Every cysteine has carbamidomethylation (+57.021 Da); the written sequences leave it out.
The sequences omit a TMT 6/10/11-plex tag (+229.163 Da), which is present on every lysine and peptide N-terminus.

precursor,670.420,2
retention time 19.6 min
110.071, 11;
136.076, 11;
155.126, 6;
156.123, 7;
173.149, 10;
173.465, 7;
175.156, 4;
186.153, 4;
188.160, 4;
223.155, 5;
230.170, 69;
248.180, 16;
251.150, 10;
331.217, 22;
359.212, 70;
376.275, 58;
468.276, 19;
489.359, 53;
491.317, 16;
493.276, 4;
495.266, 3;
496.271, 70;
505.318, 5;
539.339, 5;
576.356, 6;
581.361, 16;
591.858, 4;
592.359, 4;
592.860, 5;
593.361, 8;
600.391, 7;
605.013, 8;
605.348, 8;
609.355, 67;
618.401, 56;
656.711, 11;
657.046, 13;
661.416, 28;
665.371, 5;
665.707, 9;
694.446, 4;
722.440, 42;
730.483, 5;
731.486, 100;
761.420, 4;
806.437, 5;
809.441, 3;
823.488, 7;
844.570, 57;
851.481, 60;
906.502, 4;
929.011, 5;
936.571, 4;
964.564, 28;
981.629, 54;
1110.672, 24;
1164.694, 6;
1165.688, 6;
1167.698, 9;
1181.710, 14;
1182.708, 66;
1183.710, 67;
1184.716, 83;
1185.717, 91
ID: EHLLELK (secure)
Elemental formula: C56[13C]8H108N12[15N]2O16; Matched intensity: 63%; Order taken from the database: none
Assigned peaks: 376.275 [y1 +K] | 489.359 [y2 +L] | 618.401 [y3 +E] | 731.486 [y4 +L] | 844.570 [y5 +L] | 981.629 [y6 +H] | 491.317 [y6^2+] | 359.212 [b1 +E] | 496.271 [b2 +H] | 609.355 [b3 +L] | 722.440 [b4 +L] | 851.481 [b5 +E] | 964.564 [b6 +L] | 600.391 [y3-H2O] | 331.217 [a1] | 468.276 [a2] | 581.361 [a3] | 694.446 [a4] | 823.488 [a5] | 936.571 [a6] | 661.416 [precursor-H2O^2+] | 223.155 [int(HL-CO)] | 251.150 [int(HL)] | 493.276 [int(HLLE)] | 110.071 [H immonium] | 230.170 [intact tag]

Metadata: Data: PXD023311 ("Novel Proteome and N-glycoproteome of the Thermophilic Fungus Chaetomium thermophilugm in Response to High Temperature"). Source species: Thermochaetoides thermophila. Experimental condition: strain: CGMCC 3.17990; material: mycelium; medium: CCM medium; time: 3 days growth; temperature: 30, 50 and 55 °C mixed in one TMT set; fraction: 1. The protease here was trypsin. MS/MS on Q Exactive Plus, fragmentation by HCD.